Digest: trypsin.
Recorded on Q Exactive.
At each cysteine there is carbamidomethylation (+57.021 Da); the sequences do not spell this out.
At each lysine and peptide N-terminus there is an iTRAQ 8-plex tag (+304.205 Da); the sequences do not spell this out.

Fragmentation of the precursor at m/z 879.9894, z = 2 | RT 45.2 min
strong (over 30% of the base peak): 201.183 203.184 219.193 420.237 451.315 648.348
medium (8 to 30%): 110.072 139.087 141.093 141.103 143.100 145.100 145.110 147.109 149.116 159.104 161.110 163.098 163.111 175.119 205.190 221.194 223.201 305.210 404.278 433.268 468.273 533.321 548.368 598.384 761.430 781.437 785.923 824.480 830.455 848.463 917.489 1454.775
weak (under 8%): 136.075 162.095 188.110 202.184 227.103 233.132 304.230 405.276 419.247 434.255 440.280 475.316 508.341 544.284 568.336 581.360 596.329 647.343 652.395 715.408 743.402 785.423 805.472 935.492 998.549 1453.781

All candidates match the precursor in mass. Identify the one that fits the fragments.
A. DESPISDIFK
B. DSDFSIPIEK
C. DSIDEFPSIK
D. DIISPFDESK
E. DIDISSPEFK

E: DIDISSPEFK.

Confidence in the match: 0.99
Fragment assignments: [(420.237, "b1"), (648.348, "b3"), (451.315, "y1"), (305.210, "whole tag"), (761.430, "b4"), (533.321, "b2"), (824.480, "y4"), (598.384, "y2"), (917.489, "b6-18"), (830.455, "b5-18"), (848.463, "b5"), (581.360, "y2-17"), (935.492, "b6"), (998.549, "y6")]